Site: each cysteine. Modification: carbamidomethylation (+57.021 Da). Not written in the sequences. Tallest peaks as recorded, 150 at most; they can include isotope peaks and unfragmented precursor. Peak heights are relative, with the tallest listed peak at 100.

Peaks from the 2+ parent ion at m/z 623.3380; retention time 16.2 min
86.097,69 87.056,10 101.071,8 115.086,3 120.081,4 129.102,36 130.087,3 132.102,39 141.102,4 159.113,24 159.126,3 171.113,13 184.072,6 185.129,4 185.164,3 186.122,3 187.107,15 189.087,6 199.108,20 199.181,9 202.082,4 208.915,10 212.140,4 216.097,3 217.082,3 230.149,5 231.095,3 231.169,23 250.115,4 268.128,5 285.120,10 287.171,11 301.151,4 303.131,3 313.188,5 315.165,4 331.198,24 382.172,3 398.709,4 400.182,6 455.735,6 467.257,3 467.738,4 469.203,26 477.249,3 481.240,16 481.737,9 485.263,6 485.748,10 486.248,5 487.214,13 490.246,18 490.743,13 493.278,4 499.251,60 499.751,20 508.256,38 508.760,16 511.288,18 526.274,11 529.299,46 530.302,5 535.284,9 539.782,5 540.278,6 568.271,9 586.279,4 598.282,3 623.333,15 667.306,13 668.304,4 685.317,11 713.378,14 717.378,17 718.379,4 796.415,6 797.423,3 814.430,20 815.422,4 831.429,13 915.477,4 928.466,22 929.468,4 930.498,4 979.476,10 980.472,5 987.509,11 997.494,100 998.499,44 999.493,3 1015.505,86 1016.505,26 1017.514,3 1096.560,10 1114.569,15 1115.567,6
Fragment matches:
| m/z | ion |
|---|---|
| 86.097 | imm(L/I) |
| 87.056 | imm(N) |
| 132.102 | y1 |
| 159.113 | int. SV-CO |
| 171.113 | int. TP-CO |
| 184.072 | int. NS-H2O |
| 187.107 | int. SV |
| 189.087 | int. ST |
| 199.108 | int. TP |
| 202.082 | int. NS |
| 212.140 | b2-H2O |
| 216.097 | int. TN |
| 230.149 | b2 |
| 231.169 | y2 |
| 285.120 | int. STN-H2O |
| 301.151 | int. NSV |
| 303.131 | int. STN |
| 313.188 | b3-H2O |
| 331.198 | b3 |
| 398.709 | b8-H2O²⁺ |
| 400.182 | int. PSTN |
| 455.735 | b9-H2O²⁺ |
| 487.214 | int. PSTNS |
| 499.251 | b10-H2O²⁺ |
| 499.751 | b10-H2O²⁺ M+1 |
| 508.256 | b10²⁺ |
| 508.760 | b10²⁺ M+1 |
| 511.288 | b5-H2O |
| 529.299 | b5 |
| 530.302 | b5 M+1 |
| 586.279 | int. PSTNSV |
| 598.282 | int. PTPSTN |
| 623.333 | prec²⁺ |
| 713.378 | b7 |
| 717.378 | y7 |
| 718.379 | y7 M+1 |
| 796.415 | b8-H2O |
| 797.423 | b8-H2O M+1 |
| 814.430 | b8 |
| 915.477 | y9 |
| 928.466 | b9 |
| 929.468 | b9 M+1 |
| 987.509 | a10 |
| 997.494 | b10-H2O |
| 998.499 | b10-H2O M+1 |
| 1015.505 | b10 |
| 1016.505 | b10 M+1 |
| 1017.514 | b10 M+2 |
| 1096.560 | b11-H2O |
| 1114.569 | b11 |
| 1115.567 | b11 M+1 |
Match: KTTPTPSTNSVL
Match probability: 0.99
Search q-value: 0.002; From protein: Serine/threonine-protein kinase MARK2 (MARK2, Q7KZI7); Taxon: Homo sapiens; Specificity: one end was not made by the enzyme

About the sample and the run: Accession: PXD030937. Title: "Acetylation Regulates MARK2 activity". This one is from Homo sapiens. The sample: strain: 293A; material: immunopurified MARK2 gel band from transfected cells; genotype: MARK2-K82R (kinase inactive) overexpression. Protease for the digest: trypsin. Acquisition: HCD on Q Exactive HF.